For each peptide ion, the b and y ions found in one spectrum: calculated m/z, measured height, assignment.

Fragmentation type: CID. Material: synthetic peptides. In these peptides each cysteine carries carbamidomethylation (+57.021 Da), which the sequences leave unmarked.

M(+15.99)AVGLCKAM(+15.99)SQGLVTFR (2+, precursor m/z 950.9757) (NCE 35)
423.235	50	y3
522.303	25	y4
692.409	50	y6
792.405	75	y14^2+
820.468	25	y7
841.939	75	y15^2+
877.458	50	y16^2+
907.500	75	y8
1054.535	50	y9
1125.572	100	y10
1253.667	50	y11
1413.698	50	y12
1478.716	25	b14
1583.803	25	y14

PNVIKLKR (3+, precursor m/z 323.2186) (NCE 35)
175.119	14	y1
208.653	10	y3^2+
212.103	17	b2
272.700	9	y4^2+
303.214	14	y2
311.171	15	b3
329.242	12	y5^2+
333.221	2	b6^2+
378.776	52	y6^2+
397.268	9	b7^2+
416.298	23	y3
424.255	5	b4
435.798	100	y7^2+
544.393	12	y4
552.350	1	b5
657.477	4	y5

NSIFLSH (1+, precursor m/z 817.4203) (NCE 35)
243.109	22	y2
315.166	33	b3
356.193	47	y3
462.235	44	b4
503.261	100	y4
575.319	28	b5
616.345	48	y5
662.351	54	b6
703.377	18	y6

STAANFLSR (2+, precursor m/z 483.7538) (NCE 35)
175.119	7	y1
189.087	27	b2
260.124	10	b3
261.655	1	y4^2+
262.151	39	y2
318.677	2	y5^2+
331.161	18	b4
354.195	1	y6^2+
375.235	36	y3
389.714	29	y7^2+
440.238	9	y8^2+
445.204	9	b5
522.303	31	y4
592.273	6	b6
636.346	55	y5
705.357	7	b7
707.383	45	y6
778.421	100	y7
792.389	2	b8

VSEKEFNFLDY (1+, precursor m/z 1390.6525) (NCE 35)
444.245	3	b4
573.288	12	b5
671.304	1	y5
720.356	19	b6
818.372	2	y6
834.399	16	b7
947.415	3	y7
981.468	24	b8
1075.510	15	y8
1094.552	41	b9
1204.552	6	y9
1209.579	100	b10
1291.584	3	y10

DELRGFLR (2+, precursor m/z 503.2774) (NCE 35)
175.119	6	y1
245.077	4	b2
288.203	1	y2
381.243	100	y6^2+
435.271	1	y3
445.764	84	y7^2+
492.293	11	y4
514.262	2	b4
718.352	4	b6
831.436	12	b7

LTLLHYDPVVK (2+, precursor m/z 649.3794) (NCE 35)
215.139	2	b2
246.181	13	y2
289.687	3	b5^2+
328.223	6	b3
345.250	2	y3
360.700	4	y6^2+
371.218	1	b6^2+
429.229	17	y7^2+
441.307	4	b4
442.302	100	y4
477.258	3	b8^2+
485.771	12	y8^2+
526.792	4	b9^2+
542.313	20	y9^2+
557.329	11	y5
576.327	3	b10^2+
578.366	23	b5
592.837	12	y10^2+
720.393	33	y6
741.429	9	b6
856.456	97	b7
857.452	91	y7
953.509	2	b8
970.536	11	y8
1052.578	17	b9
1083.620	5	y9
1151.646	19	b10

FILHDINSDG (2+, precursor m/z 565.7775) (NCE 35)
191.066	1	y2
261.160	4	b2
278.098	3	y3
374.244	3	b3
379.159	3	y7^2+
392.141	4	y4
427.232	5	b7^2+
435.701	21	y8^2+
470.748	5	b8^2+
492.243	8	y9^2+
505.225	4	y5
511.303	4	b4
528.261	100	b9^2+
620.252	3	y6
626.330	3	b5
739.414	8	b6
757.311	3	y7
853.457	8	b7
870.395	11	y8
940.489	7	b8
983.479	1	y9

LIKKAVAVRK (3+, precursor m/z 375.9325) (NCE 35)
227.175	8	b2
237.163	5	y4^2+
242.186	3	b4^2+
277.705	1	b5^2+
286.698	5	y5^2+
303.214	2	y2
322.216	7	y6^2+
327.239	8	b6^2+
355.270	2	b3
362.758	2	b7^2+
386.264	22	y7^2+
402.282	11	y3
450.311	100	y8^2+
473.319	27	y4
483.365	3	b4
490.342	6	b9^2+
506.853	35	y9^2+
554.402	3	b5
572.388	4	y5
643.425	10	y6
653.471	1	b6
771.520	6	y7

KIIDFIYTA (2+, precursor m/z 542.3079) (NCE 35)
191.103	19	y2
242.186	1	b2
354.166	25	y3
355.270	14	b3
447.260	6	b7^2+
467.250	15	y4
470.297	6	b4
497.784	100	b8^2+
614.318	4	y5
617.366	26	b5
729.345	8	y6
730.450	50	b6
842.429	2	y7
893.513	57	b7
994.561	5	b8

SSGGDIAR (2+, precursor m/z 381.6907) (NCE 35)
175.119	33	y1
232.093	1	b3
246.156	7	y2
289.114	2	b4
294.659	3	y6^2+
338.175	8	y7^2+
359.240	10	y3
404.141	5	b5
474.267	5	y4
517.225	3	b6
531.289	10	y5
588.310	100	y6
675.342	2	y7

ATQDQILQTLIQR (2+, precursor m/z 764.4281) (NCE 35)
303.178	31	y2
416.262	88	y3
529.346	42	y4
544.236	12	b5
630.393	75	y5
657.320	45	b6
678.386	25	y11^2+
728.910	5	y12^2+
758.452	35	y6
770.404	5	b7
871.536	100	y7
898.463	39	b8
984.620	34	y8
999.511	26	b9
1112.595	69	b10
1225.679	47	b11
1227.706	17	y10
1353.737	25	b12

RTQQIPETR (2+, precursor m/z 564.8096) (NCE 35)
175.119	9	y1
258.156	3	b2
276.167	64	y2
386.215	2	b3
436.235	5	y7^2+
486.759	7	y8^2+
502.262	22	y4
514.273	10	b4
615.346	7	y5
627.357	47	b5
724.410	3	b6
743.405	5	y6
853.453	100	b7
871.463	7	y7
954.500	19	b8
972.511	16	y8